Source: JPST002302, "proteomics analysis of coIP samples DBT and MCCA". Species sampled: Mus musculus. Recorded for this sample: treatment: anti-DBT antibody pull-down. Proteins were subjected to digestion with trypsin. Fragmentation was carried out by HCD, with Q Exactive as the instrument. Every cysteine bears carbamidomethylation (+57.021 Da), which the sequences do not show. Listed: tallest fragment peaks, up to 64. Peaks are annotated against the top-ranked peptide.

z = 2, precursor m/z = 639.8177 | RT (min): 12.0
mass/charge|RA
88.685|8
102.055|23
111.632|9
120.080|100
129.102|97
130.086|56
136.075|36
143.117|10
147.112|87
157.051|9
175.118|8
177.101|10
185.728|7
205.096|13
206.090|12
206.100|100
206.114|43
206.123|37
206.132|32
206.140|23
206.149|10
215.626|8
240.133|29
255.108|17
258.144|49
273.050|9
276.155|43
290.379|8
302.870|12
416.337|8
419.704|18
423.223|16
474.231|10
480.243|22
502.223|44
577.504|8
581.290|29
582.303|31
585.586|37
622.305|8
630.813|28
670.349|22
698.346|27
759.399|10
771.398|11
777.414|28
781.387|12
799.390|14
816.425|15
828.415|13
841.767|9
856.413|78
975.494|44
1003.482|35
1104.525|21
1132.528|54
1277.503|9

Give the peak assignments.
147.112 y1
276.155 y2
423.223 y3
480.243 y4
581.290 y5
777.414 y7
582.303 y10++
502.223 b4
698.346 b6
799.390 b7
856.413 b8
1003.482 b9
1132.528 b10
129.102 y1-H2O
130.086 y1-NH3
258.144 y2-H2O
759.399 y7-H2O
255.108 b2-NH3
781.387 b7-H2O
419.704 b8-H2O++
474.231 a4
670.349 a6
771.398 a7
828.415 a8
1104.525 a10
630.813 precursor-H2O++
177.101 internal-GF-CO
205.096 internal-GF
102.055 imm. E
120.080 imm. F

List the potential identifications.
DRTEPVTGFQ(deam)K
Estimated confidence: very strong
Close rivals: none close

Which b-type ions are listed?
b4, b6, b7, b8, b9 and b10.

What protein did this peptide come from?
Lipoamide acyltransferase component of branched-chain alpha-keto acid dehydrogenase complex, mitochondrial (Dbt, P53395), residues 251 to 261.

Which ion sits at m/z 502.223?
The ion observed at m/z 502.223 is b4. It represents the first 4 residues (DRTE), charge 1+.

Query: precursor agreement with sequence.
Calculated m/z: 639.8199; error: -3.4 ppm.